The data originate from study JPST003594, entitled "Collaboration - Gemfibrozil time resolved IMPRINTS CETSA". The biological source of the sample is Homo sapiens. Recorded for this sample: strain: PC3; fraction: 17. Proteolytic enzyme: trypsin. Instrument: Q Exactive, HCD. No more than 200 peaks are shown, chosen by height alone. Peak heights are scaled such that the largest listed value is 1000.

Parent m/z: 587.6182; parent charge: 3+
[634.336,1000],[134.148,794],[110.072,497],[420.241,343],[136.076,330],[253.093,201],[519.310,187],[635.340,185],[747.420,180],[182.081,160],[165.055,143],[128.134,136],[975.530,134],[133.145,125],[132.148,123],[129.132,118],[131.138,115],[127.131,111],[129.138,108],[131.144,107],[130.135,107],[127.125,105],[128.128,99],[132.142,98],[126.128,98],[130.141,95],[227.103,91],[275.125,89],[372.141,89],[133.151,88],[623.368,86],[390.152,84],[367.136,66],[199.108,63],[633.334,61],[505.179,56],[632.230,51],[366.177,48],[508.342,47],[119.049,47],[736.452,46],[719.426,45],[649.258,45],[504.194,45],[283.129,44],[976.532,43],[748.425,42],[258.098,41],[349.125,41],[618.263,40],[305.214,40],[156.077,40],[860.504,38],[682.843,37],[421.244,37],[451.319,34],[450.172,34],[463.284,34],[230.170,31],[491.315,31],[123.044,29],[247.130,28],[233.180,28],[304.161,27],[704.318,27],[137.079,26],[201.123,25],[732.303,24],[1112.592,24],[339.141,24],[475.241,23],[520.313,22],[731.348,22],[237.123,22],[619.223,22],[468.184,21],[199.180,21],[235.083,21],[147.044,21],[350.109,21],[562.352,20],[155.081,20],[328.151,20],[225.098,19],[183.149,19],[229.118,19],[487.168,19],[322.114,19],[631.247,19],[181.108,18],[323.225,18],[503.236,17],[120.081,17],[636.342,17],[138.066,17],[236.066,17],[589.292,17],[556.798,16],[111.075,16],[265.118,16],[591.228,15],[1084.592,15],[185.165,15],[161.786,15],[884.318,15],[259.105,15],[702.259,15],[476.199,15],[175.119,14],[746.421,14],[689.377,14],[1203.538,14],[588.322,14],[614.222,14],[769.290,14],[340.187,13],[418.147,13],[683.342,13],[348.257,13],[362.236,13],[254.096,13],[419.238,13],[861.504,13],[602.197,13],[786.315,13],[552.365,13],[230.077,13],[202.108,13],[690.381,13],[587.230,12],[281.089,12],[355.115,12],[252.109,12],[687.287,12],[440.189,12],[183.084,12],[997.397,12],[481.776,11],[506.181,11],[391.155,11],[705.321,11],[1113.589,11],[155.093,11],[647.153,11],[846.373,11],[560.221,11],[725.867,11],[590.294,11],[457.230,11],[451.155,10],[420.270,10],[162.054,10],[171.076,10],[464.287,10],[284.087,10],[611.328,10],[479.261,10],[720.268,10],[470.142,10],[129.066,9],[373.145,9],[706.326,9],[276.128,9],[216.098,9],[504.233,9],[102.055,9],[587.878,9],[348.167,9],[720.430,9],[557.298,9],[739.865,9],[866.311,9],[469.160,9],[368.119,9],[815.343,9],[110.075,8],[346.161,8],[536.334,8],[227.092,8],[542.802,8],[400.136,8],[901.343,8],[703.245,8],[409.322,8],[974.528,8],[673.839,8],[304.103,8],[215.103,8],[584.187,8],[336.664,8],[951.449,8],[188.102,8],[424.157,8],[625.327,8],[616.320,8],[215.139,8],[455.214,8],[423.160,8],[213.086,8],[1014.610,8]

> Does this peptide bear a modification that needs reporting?
Yes. To report: a TMTpro tag on the N-terminus.

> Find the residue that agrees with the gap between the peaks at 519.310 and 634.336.
gap=115.026; residue=aspartate (D); residue mass=115.027

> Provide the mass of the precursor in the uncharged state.
A neutral mass of 1759.833 Da follows from (m/z − 1.00728) × 3.

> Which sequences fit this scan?
[+304.2071]-DVDIIDHHDNTY
Conf.: confident, 99%

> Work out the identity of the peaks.
m/z 110.072: imm H
m/z 111.075: imm H+i
m/z 126.128: reporter ion
m/z 127.125: reporter ion
m/z 127.131: reporter ion
m/z 128.128: reporter ion
m/z 128.134: reporter ion
m/z 129.132: reporter ion
m/z 129.138: reporter ion
m/z 130.135: reporter ion
m/z 130.141: reporter ion
m/z 131.138: reporter ion
m/z 131.144: reporter ion
m/z 132.142: reporter ion
m/z 132.148: reporter ion
m/z 133.145: reporter ion
m/z 133.151: reporter ion
m/z 134.148: reporter ion
m/z 136.076: imm Y
m/z 137.079: imm Y+i
m/z 182.081: y1
m/z 183.084: y1+i
m/z 188.102: internal-NT-28
m/z 201.123: internal-DI-28
m/z 215.103: internal-VD
m/z 216.098: internal-NT
m/z 225.098: internal-DH-28
m/z 229.118: internal-DI
m/z 230.077: internal-DN
m/z 247.130: internal-HH-28
m/z 253.093: internal-DH
m/z 254.096: internal-DH+i
m/z 265.118: y2-18
m/z 275.125: internal-HH
m/z 276.128: internal-HH+i
m/z 283.129: y2
m/z 305.214: cleaved tag
m/z 366.177: internal-IDH
m/z 367.136: internal-HDN
m/z 390.152: internal-DHH
m/z 391.155: internal-DHH+i
m/z 420.241: b1
m/z 421.244: b1+i
m/z 457.230: internal-DIID
m/z 468.184: internal-HDNT
m/z 479.261: internal-IIDH
m/z 491.315: a2
m/z 503.236: internal-IDHH
m/z 504.194: internal-HHDN
m/z 505.179: internal-DHHD
m/z 506.181: internal-DHHD+i
m/z 519.310: b2
m/z 520.313: b2+i
m/z 556.798: b7^2
m/z 557.298: b7^2+i
m/z 616.320: b3-18
m/z 625.327: b8^2
m/z 631.247: y5-18
m/z 632.230: y5-17
m/z 634.336: b3
m/z 635.340: b3+i
m/z 636.342: b3+2i
m/z 649.258: y5
m/z 673.839: b9-18^2
m/z 682.843: b9^2
m/z 683.342: b9^2+i
m/z 719.426: a4
m/z 720.430: a4+i
m/z 731.348: b10-17^2
m/z 739.865: b10^2
m/z 747.420: b4
m/z 748.425: b4+i
m/z 769.290: y6-17
m/z 786.315: y6
m/z 860.504: b5
m/z 861.504: b5+i
m/z 884.318: y7-17
m/z 901.343: y7
m/z 975.530: b6
m/z 976.532: b6+i
m/z 997.397: y8-17
m/z 1084.592: a7
m/z 1112.592: b7
m/z 1113.589: b7+i

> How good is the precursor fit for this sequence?
m/z (calc) = 587.6185; error = -0.6 ppm.

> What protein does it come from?
Filamin-A (FLNA, P21333), residues 922 to 933.

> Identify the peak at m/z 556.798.
What appears at m/z 556.798 is b7^2, namely the first 7 residues (DVDIIDH), charge 2+.

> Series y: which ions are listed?
y1, y2, y5, y6 and y7.